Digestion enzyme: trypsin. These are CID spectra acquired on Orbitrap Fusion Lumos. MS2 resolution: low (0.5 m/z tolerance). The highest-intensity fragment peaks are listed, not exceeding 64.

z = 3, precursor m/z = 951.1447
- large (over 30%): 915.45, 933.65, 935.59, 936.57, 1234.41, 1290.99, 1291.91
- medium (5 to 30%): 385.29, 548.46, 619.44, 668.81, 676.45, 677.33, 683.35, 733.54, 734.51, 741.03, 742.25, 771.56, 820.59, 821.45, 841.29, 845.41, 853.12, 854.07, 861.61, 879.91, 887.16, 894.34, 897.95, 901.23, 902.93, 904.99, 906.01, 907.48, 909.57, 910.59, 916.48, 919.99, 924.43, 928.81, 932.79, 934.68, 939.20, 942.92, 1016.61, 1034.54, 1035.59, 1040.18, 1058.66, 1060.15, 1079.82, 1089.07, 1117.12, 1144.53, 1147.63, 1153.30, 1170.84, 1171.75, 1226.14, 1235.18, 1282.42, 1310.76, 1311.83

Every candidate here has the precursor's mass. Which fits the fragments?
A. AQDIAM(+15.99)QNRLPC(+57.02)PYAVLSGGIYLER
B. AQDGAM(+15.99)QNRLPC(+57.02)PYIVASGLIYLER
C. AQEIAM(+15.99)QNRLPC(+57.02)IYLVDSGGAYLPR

C: AQEIAM(+15.99)QNRLPC(+57.02)IYLVDSGGAYLPR. Matches among the b and y ions: 2 for A, 3 for B and 22 for C.

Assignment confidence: 0.99
Peak labels:
385.29,y3
548.46,y4
619.44,y5
676.45,y6
677.33,y6 iso1
733.54,y7
771.56,b13(2+)
820.59,y8
821.45,y8 iso1
841.29,y15(2+)
853.12,b14(2+)
909.57,b15(2+)
935.59,y9
936.57,y9 iso1
1016.61,b17(2+) or y10-H2O
1034.54,y10
1035.59,y10 iso1
1058.66,b9
1060.15,b18(2+)
1079.82,b19-H2O(2+)
1117.12,b20(2+)
1147.63,y11
1171.75,b10
1234.41,b22(2+)
1290.99,b23(2+)
1310.76,y12